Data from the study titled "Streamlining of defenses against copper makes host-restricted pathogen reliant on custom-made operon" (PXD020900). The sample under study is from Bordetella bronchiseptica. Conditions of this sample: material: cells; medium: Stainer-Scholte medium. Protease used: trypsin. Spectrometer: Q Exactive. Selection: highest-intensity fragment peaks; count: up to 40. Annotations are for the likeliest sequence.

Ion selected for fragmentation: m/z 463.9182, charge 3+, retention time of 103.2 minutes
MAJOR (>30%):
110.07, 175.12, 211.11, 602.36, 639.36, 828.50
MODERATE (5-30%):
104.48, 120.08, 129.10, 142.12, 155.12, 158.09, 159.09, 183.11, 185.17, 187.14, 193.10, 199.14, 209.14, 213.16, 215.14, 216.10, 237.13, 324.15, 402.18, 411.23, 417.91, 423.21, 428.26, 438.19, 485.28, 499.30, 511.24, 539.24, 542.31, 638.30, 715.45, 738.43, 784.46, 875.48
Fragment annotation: y7+ 639.36, immonium H 110.07, y1+ 175.12, y8+ 738.43, y6+ 542.31, TN internal 216.10, HV-CO internal 209.14, immonium W 159.09, a2+ 187.14, NWH internal 438.19, HV internal 237.13, TNWH internal 539.24, b2+ 215.14, y5+ 485.28, y1-NH3+ 158.09, WH internal 324.15, y9+ 875.48, WHV internal 423.21, y4-NH3+ 411.23, y4+ 428.26, TNW internal 402.18
Best candidate: ITNWHVPGGPGVR
Reliability: 0.99
Modified residues: none
Elemental formula: C63H96N20O16
Precursor mass error: +1.0 ppm
Protein match: Biotin carboxylase (accC_2, A0ABR4RIE3)
Location: 354-366
Stretches of unproven order: I1-T2, N3-W4, P10-V12